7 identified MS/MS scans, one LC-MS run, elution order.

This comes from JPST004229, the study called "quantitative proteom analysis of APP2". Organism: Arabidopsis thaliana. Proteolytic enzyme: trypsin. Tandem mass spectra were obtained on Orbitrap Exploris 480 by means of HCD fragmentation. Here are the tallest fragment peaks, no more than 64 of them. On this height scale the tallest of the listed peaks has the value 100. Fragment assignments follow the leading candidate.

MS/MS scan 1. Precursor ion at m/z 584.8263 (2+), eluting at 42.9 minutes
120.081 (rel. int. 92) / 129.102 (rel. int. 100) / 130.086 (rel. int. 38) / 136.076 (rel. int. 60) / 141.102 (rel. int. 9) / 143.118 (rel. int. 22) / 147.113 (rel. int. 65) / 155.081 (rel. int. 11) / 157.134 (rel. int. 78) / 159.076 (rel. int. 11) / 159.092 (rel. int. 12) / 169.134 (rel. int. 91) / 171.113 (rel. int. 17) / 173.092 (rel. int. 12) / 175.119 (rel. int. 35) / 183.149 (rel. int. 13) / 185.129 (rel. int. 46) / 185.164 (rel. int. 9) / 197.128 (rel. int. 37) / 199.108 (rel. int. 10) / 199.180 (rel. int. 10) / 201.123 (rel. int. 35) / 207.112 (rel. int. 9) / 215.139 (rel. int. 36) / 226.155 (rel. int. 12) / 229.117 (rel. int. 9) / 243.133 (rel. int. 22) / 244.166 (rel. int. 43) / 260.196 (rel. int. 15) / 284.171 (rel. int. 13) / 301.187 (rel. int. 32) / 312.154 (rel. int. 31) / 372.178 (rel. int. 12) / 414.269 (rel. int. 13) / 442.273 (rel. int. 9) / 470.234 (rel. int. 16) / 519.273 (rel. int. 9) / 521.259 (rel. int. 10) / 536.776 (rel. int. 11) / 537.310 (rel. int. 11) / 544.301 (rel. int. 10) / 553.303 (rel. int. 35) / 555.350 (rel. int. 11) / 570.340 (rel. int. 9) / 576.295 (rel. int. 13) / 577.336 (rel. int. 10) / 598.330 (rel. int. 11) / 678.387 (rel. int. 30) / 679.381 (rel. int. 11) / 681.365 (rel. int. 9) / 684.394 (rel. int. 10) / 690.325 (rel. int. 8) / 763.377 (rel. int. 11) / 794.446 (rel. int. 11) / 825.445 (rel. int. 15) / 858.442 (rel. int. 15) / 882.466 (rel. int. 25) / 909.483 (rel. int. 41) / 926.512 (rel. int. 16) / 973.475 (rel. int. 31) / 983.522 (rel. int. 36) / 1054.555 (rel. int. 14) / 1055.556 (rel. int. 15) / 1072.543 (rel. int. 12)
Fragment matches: 129.102: y1-H2O; 147.113: y1; 244.166: y2; 909.483: y8-NH3; 130.086: y1-NH3; 215.139: a2; 243.133: b2; 926.512: y8; 1055.556: y9; 226.155: y2-H2O; 372.178: b3; 555.350: y5; 684.394: y6; 519.273: y9-H2O^2; 442.273: y4
Rank 1: IEEIELPTPK 98%
Probable second peptide in the scan: LATGFTYLGPK, charge 2, m/z 584.32; its peaks: 185.129: b2; 301.187: y3; 414.269: y4; 577.336: y5; 825.445: y7; 882.466: y8; 983.522: y9; 1054.555: y10

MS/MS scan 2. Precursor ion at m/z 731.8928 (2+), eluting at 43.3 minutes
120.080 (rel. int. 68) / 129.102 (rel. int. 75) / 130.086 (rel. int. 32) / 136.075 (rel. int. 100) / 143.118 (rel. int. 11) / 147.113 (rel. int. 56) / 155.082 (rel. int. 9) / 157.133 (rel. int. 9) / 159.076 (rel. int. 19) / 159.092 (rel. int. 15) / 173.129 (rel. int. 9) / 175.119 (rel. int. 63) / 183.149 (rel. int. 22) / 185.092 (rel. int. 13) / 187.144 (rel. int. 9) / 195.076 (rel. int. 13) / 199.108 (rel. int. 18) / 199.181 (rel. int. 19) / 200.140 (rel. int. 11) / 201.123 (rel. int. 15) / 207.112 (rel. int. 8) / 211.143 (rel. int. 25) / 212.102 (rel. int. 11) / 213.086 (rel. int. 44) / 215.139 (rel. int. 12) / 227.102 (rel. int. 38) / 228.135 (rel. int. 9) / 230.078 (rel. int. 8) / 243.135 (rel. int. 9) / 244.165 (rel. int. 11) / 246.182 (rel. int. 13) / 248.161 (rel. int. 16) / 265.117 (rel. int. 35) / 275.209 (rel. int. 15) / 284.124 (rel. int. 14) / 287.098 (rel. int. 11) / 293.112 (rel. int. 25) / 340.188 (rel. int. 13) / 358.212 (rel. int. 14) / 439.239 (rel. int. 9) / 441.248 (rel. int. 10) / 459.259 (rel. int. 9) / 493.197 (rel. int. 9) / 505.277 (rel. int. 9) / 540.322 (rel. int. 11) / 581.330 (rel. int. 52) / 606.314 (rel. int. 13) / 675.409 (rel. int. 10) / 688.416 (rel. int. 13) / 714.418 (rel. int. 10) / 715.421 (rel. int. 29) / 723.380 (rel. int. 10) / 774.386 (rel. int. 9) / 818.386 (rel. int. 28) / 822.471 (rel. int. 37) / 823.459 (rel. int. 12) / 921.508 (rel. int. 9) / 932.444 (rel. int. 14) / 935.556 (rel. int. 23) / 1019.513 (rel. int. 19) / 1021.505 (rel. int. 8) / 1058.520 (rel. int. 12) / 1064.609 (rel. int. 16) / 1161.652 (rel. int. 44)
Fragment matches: 129.102: y1-H2O; 120.080: imm(F); 147.113: y1; 581.330: y10^2; 213.086: b2-H2O; 1161.652: y10; 822.471: y7; 130.086: y1-NH3; 935.556: y8; 1064.609: y9; 275.209: y2; 284.124: b3-H2O; 340.188: PEI internal; 675.409: y6; 723.380: precursor-NH3^2
Rank 1: ETAPEIFESAIKK 99%

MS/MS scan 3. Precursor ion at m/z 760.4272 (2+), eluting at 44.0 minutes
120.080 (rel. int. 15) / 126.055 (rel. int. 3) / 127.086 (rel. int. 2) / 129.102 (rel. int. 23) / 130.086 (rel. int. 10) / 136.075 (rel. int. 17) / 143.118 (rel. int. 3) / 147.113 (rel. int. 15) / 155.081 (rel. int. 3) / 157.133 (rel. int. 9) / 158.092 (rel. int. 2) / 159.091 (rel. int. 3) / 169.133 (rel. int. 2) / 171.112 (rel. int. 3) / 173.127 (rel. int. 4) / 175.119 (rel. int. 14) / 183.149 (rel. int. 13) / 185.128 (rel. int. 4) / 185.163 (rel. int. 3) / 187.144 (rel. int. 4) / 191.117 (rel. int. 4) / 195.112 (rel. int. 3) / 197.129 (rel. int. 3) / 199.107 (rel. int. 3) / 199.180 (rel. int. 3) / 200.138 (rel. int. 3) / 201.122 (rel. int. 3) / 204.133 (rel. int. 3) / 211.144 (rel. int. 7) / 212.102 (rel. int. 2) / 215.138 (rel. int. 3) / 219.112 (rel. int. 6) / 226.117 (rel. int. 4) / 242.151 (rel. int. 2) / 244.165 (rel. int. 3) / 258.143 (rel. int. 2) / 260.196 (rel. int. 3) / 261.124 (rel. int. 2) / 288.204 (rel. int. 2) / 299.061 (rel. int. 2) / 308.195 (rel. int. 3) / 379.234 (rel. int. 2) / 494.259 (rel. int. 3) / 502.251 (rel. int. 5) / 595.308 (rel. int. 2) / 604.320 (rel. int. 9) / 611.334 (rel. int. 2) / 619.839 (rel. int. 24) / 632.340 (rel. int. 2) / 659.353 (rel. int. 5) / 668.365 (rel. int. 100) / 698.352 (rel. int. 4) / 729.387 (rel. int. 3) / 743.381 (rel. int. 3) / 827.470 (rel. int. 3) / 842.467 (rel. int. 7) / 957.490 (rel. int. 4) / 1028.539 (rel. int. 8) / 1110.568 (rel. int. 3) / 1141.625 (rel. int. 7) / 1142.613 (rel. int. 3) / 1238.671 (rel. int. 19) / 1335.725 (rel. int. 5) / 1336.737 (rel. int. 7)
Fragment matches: 668.365: y12^2; 619.839: y11^2; 129.102: y1-H2O; 1238.671: y11; 147.113: y1; 183.149: LP-CO internal; 130.086: y1-NH3; 157.133: a2; 1028.539: y9; 1141.625: y10; 1336.737: y12+i; 842.467: y7; 211.144: LP internal; 1335.725: y12; 502.251: y4; 185.128: b2; 957.490: y8; 729.387: y6; 308.195: LPP internal; 195.112: PP internal; 494.259: PPLAD internal; 258.143: y2-H2O; 379.234: b4
Rank 1: ALPPLADLARPEEK 99%

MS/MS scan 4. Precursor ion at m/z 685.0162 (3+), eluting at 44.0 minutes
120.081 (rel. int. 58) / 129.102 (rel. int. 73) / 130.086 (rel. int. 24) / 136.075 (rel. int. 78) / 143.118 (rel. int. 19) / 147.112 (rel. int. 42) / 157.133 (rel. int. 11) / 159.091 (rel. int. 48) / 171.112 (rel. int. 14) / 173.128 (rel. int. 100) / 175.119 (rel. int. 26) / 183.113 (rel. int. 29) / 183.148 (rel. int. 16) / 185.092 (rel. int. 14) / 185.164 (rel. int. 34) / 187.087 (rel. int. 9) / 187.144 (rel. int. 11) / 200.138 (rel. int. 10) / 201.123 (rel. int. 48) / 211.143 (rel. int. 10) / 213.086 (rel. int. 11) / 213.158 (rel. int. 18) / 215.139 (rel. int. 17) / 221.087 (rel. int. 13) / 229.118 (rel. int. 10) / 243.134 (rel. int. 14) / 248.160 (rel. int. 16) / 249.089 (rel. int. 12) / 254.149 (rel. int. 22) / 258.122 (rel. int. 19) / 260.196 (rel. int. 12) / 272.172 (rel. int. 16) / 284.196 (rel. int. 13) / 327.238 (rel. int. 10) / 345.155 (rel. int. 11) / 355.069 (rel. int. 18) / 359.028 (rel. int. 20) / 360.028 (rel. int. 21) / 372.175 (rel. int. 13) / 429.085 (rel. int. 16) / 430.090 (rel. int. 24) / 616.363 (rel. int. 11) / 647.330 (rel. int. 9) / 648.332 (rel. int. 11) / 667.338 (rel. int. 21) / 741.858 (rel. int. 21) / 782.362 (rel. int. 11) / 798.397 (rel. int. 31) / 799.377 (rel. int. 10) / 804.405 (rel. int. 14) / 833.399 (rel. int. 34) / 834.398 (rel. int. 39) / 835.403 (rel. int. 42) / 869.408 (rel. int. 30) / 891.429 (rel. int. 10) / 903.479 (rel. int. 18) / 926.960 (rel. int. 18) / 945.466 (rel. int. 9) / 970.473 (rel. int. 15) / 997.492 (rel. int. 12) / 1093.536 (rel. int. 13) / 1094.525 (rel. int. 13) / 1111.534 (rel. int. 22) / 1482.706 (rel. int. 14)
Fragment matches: 173.128: a2; 136.075: imm(Y); 129.102: y1-H2O; 159.091: imm(W); 201.123: b2; 147.112: y1; 798.397: y14^2; 869.408: y8; 183.113: b2-H2O; 130.086: y1-NH3; 254.149: b3-H2O; 1111.534: y10; 741.858: y13^2; 667.338: y6; 258.122: AW internal; 926.960: y16^2; 215.139: IE-CO internal; 248.160: y2; 970.473: y17^2; 1482.706: y13; 243.134: IE internal; 372.175: IEE internal; 1093.536: y10-H2O; 997.492: y9; 782.362: y7; 345.155: SAW internal; 891.429: y15^2
Rank 1: LSAWIEEINKSDGYAQTK 90%

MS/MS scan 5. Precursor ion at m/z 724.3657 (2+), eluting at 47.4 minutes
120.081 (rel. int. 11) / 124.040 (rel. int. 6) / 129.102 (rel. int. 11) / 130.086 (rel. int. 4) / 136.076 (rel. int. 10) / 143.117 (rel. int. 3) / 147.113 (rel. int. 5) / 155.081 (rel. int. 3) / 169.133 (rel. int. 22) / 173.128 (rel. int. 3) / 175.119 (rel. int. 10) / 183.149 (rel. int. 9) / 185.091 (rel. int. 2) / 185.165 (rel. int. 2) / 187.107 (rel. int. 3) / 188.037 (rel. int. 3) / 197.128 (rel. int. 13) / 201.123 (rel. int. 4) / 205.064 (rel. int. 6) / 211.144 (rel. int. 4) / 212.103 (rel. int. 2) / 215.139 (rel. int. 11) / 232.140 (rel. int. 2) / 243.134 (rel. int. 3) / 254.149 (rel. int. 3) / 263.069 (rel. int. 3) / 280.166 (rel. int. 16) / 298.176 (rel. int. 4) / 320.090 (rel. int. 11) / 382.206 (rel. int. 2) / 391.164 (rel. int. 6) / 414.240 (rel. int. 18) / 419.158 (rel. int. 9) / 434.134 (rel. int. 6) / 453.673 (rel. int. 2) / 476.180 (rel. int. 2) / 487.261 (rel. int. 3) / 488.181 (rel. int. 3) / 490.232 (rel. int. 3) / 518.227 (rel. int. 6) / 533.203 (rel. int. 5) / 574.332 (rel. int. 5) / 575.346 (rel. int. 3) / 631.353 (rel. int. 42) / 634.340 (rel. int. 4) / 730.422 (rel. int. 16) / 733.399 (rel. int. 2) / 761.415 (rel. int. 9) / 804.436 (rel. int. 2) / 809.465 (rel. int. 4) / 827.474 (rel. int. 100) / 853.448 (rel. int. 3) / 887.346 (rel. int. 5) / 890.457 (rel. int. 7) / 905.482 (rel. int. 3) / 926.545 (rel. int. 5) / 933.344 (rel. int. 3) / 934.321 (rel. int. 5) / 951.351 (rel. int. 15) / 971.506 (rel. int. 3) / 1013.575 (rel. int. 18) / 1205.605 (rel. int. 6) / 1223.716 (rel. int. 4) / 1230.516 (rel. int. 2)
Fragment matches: 215.139: a2; 175.119: y1; 761.415: y7; 890.457: y8; 1205.605: y11; 575.346: y5; 243.134: b2
Rank 1: EISDLEGELSSIR 90%
Probable second peptide in the scan: KPSPGNLNYPSITAVFPTNR, charge 3, m/z 725.05; its peaks: 487.261: y4; 733.399: y6; 804.436: y7; 905.482: y8

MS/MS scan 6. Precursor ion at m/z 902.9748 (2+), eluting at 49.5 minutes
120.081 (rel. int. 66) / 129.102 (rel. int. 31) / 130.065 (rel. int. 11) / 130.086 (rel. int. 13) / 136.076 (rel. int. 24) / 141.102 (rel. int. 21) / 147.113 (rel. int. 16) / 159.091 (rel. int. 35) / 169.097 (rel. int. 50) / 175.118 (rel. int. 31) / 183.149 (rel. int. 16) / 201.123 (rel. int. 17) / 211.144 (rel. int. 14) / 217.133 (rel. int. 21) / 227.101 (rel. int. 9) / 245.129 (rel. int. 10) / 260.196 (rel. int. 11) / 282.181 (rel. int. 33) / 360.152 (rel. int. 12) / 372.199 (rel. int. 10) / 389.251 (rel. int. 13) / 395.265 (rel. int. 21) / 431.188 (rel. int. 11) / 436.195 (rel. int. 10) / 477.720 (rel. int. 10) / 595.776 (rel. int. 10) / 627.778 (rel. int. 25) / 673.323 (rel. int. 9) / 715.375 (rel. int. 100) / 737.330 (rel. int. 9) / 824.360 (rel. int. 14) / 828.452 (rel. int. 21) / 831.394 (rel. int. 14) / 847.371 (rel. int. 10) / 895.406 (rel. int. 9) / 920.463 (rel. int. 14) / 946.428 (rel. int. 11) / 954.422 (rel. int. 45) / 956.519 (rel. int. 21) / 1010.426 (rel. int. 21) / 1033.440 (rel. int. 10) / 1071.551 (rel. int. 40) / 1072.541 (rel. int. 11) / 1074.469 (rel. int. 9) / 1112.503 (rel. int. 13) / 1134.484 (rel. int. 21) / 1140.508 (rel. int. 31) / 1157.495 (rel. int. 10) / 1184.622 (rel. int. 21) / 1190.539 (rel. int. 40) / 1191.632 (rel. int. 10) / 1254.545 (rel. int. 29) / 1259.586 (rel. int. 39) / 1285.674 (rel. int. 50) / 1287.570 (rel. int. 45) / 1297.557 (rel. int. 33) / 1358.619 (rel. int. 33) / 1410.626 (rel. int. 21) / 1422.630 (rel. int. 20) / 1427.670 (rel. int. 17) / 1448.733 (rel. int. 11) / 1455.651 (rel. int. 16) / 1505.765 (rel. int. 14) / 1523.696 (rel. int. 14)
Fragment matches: 715.375: y6; 1285.674: y11; 1071.551: y9; 282.181: b3-H2O; 175.118: y1; 136.076: imm(Y); 1184.622: y10; 828.452: y7; 956.519: y8; 201.123: b2; 1505.765: y13; 389.251: y3; 1448.733: y12
Rank 1: LSVGYTLDQIPNDITR 99%
Probable second peptide in the scan: DRPNPSTGEWFPAPFDASSVDNM[Oxidation]R, charge 3, m/z 903.74; its peaks: 436.195: y3; 824.360: y7; 954.422: b9; 1010.426: y9; 1140.508: b10; 1157.495: y10; 1254.545: y11; 1287.570: b11; 1422.630: y13

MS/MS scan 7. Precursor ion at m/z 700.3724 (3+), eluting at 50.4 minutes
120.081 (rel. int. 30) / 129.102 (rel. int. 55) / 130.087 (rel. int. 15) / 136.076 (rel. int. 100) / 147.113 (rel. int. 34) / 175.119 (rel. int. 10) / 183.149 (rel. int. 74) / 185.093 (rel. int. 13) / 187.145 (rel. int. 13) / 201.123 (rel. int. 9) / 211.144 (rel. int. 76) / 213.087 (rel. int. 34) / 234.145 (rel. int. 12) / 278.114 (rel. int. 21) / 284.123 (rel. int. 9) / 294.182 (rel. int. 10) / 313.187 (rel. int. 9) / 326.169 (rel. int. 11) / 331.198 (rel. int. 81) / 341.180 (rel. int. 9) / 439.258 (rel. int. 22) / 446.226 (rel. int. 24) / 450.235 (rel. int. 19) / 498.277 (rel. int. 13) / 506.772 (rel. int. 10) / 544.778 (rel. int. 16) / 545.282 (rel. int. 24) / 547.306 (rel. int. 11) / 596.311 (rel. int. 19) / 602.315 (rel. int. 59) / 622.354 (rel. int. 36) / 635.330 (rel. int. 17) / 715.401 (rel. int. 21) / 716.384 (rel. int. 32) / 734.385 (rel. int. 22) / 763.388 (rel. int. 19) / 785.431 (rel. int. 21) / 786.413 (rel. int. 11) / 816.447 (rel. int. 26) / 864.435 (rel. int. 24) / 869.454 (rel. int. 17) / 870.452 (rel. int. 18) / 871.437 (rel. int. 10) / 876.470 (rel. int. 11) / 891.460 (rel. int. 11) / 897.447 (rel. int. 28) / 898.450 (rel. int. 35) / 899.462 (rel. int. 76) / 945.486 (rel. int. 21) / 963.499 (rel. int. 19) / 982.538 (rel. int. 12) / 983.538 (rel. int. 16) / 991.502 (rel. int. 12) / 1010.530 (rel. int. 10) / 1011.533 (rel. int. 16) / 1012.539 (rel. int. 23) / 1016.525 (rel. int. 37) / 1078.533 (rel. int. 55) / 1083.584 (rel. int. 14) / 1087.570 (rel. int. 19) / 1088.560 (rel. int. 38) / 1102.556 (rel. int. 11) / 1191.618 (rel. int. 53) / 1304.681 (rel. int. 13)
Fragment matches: 136.076: imm(Y); 331.198: y3; 899.462: b8; 602.315: y6; 129.102: y1-H2O; 1016.525: y10; 622.354: b6; 213.087: PD internal; 147.113: y1; 816.447: y8; 446.226: y4; 1012.539: b9; 715.401: y7; 945.486: y9; 278.114: YN internal; 785.431: b7; 1087.570: y11; 450.235: b8^2; 130.087: y1-NH3; 1083.584: b10; 185.093: PS internal; 234.145: y2; 506.772: b9^2; 313.187: a3; 284.123: DPA internal; 341.180: b3
Rank 1: KPDPAIYNLAAETLGVDPSK 99%